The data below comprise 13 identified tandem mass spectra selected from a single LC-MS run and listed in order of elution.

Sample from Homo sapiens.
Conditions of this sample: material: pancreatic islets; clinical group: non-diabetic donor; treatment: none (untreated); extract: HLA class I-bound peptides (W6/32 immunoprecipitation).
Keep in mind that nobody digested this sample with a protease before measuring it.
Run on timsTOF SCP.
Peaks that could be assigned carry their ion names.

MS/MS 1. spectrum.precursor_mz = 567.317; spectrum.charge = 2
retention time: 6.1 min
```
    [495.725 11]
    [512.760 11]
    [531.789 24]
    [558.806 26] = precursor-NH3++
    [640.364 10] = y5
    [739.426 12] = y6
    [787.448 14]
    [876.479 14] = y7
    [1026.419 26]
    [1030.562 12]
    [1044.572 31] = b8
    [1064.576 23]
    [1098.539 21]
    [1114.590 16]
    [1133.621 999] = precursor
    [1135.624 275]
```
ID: KEHVKWVHA
Match confidence: 90%
Intensity explained: 72%

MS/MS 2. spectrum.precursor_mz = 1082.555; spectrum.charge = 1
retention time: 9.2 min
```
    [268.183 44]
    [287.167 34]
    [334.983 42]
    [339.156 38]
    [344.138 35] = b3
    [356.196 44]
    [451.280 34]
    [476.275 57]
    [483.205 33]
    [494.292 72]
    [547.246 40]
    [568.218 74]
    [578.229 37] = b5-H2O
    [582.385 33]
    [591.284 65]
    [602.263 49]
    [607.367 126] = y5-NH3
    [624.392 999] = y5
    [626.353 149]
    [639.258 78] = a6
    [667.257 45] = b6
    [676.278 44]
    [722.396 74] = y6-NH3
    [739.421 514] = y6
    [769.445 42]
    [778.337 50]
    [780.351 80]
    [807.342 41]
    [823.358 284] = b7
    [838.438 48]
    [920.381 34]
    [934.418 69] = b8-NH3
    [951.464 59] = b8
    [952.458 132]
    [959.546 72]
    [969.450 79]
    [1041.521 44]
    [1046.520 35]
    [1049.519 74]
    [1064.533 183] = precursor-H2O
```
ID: MPDDHARKI
Match confidence: 99%
Intensity explained: 61%

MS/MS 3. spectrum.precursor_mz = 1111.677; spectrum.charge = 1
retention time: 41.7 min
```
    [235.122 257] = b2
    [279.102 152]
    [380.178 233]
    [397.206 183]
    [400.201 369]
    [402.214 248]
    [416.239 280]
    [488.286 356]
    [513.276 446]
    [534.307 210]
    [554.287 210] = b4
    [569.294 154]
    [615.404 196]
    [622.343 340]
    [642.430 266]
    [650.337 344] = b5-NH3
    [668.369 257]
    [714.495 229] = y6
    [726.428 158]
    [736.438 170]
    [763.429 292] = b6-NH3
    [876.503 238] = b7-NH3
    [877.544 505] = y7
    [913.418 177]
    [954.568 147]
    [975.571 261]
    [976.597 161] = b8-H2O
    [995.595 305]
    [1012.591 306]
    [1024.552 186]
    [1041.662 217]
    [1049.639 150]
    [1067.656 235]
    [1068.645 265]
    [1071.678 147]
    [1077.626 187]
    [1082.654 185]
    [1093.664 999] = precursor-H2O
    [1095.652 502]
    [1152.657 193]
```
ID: HPYRLILTV
Match confidence: 90%
Intensity explained: 30%

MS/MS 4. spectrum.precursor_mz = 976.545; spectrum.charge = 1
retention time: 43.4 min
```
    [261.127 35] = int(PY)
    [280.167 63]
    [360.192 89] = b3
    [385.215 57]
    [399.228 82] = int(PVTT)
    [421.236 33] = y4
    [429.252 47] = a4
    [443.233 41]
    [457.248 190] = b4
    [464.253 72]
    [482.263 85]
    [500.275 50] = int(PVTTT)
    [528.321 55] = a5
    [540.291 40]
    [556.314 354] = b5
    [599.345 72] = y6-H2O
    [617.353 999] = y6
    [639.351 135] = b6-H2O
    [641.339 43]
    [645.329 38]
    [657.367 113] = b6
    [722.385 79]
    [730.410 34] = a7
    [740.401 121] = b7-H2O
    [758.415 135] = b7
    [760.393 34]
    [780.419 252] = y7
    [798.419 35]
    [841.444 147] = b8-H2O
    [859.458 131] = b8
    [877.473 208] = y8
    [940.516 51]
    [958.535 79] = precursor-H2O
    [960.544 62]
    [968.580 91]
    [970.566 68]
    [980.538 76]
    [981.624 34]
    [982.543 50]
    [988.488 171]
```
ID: VPYPVTTTV
Match confidence: 99%
Intensity explained: 74%

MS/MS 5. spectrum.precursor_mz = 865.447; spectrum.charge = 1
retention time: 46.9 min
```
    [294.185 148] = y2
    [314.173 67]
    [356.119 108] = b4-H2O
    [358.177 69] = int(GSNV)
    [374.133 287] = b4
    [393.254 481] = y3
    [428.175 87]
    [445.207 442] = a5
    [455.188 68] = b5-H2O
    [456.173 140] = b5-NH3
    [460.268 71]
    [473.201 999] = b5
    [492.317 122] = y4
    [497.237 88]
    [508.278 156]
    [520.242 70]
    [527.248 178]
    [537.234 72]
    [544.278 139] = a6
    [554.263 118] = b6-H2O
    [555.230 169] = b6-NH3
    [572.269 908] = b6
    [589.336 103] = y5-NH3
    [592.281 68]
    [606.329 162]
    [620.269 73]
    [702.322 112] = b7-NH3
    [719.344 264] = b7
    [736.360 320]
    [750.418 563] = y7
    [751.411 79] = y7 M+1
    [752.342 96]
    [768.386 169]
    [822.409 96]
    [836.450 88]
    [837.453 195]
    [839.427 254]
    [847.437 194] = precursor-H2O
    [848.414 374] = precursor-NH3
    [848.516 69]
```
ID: DGSNVVFK
Match confidence: 99%
Intensity explained: 71%

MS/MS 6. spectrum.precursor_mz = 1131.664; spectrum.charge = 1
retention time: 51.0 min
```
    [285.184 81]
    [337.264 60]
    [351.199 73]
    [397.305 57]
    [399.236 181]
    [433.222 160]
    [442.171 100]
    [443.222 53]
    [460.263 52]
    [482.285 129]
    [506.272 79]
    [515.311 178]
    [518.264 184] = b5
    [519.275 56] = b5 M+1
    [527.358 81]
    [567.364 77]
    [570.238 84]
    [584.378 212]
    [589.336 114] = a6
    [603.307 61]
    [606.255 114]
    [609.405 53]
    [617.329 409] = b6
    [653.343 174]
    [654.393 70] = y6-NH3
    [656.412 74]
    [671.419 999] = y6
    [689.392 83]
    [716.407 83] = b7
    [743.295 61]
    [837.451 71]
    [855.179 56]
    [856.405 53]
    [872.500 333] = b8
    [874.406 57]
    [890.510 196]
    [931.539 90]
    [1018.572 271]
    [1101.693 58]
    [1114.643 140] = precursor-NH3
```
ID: ALFEGVVRQI
Match confidence: 99%
Intensity explained: 43%

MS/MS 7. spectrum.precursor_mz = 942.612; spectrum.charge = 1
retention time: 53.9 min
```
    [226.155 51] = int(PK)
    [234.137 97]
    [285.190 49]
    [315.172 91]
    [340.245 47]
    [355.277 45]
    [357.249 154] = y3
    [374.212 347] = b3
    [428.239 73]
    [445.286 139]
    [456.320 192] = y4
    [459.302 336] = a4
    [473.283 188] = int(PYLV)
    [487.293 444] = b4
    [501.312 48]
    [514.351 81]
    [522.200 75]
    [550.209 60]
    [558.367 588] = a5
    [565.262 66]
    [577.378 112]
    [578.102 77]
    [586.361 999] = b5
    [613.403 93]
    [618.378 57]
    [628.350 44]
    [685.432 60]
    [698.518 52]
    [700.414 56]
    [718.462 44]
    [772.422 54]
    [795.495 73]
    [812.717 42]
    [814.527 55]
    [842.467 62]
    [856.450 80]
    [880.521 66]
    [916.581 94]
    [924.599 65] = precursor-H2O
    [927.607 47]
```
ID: LPYLVPKL
Match confidence: 90%
Intensity explained: 62%

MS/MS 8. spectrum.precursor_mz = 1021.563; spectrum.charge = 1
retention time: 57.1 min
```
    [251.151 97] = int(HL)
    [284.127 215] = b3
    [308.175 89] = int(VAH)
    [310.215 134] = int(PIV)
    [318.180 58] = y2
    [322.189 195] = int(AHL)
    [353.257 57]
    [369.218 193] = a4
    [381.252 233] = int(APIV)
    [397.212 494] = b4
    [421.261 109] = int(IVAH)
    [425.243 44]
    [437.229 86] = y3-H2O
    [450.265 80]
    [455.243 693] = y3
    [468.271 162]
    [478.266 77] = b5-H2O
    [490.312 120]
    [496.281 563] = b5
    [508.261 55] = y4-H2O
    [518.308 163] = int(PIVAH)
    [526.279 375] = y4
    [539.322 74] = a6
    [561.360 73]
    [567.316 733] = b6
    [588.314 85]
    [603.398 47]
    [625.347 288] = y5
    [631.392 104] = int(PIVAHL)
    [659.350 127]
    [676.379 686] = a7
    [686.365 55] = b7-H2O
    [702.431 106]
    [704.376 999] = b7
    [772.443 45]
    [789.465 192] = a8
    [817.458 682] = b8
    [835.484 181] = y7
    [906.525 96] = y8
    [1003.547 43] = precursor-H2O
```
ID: DAPIVAHLW
Match confidence: 99%
Intensity explained: 89%

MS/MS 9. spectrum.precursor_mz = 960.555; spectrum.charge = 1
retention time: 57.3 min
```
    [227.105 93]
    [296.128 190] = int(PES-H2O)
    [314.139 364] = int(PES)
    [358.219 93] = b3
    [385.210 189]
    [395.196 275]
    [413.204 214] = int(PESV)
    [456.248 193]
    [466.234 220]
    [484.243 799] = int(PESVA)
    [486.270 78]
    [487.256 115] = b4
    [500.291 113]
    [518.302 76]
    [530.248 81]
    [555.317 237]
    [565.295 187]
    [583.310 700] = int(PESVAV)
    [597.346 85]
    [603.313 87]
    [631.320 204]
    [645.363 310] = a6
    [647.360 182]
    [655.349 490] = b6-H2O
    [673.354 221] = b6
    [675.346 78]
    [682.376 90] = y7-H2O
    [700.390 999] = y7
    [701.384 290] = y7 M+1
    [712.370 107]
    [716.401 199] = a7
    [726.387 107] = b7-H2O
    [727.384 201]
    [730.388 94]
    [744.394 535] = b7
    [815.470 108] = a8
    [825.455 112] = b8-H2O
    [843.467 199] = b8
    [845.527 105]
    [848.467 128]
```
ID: FLPESVAVV
Match confidence: 99%
Intensity explained: 67%

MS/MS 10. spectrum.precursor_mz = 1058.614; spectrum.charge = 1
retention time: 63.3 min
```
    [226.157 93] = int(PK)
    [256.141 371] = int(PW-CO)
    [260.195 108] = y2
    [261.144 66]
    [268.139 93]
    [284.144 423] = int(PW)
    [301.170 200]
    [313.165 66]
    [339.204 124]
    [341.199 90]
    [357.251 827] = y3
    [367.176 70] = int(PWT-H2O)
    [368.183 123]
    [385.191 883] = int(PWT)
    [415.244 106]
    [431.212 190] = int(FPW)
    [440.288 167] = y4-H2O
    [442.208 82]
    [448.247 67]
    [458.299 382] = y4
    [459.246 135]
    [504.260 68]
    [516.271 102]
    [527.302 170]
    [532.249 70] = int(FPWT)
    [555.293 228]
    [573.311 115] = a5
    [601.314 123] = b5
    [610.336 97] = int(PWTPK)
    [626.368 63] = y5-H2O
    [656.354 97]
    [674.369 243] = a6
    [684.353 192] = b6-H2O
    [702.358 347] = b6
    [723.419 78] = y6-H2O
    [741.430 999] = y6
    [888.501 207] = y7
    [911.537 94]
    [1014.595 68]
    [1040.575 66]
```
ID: GLFPWTPKL
Match confidence: 99%
Intensity explained: 75%

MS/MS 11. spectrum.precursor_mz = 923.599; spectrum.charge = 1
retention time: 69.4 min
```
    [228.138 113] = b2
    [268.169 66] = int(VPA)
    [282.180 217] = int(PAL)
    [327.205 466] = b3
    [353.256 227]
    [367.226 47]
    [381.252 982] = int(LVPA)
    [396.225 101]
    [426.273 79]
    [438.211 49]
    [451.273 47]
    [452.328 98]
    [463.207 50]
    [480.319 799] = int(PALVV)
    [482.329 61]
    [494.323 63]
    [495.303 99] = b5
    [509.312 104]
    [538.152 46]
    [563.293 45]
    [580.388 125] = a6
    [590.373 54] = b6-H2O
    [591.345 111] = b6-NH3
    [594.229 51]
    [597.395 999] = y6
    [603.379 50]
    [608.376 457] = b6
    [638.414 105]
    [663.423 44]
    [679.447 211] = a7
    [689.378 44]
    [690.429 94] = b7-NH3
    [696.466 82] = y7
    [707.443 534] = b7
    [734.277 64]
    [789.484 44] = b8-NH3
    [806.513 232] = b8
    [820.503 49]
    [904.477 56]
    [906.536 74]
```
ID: NLVPALVVV
Match confidence: 99%
Intensity explained: 79%

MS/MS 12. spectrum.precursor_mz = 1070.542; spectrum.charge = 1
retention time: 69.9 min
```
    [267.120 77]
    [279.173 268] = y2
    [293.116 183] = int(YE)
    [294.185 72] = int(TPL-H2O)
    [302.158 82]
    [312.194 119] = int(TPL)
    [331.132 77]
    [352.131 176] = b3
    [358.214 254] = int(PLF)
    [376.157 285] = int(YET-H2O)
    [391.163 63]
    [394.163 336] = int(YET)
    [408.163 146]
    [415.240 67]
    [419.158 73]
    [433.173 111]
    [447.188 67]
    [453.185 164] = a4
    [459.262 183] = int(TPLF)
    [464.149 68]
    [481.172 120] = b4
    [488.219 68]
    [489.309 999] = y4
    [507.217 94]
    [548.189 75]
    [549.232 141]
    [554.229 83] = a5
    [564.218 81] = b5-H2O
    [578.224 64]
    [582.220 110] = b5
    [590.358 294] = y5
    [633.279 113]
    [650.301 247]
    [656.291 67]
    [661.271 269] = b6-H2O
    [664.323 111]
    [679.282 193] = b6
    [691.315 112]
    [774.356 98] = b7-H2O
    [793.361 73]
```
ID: GMYETPLFL
Match confidence: 99%
Intensity explained: 68%

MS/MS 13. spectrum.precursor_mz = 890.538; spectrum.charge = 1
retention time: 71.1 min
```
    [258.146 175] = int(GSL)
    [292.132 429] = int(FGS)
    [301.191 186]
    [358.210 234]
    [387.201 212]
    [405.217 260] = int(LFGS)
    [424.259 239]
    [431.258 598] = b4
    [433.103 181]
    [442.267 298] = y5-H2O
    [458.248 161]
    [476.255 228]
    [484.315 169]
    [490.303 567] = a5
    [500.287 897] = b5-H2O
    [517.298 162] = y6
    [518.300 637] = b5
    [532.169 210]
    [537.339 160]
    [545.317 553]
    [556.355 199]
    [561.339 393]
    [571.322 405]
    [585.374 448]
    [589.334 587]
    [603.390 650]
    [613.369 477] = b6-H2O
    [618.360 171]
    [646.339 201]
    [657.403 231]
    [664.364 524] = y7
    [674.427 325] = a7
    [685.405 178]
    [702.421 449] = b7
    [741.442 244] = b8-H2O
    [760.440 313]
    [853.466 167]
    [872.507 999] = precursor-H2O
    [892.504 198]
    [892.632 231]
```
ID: LLFGSLAGL
Match confidence: 98%
Intensity explained: 50%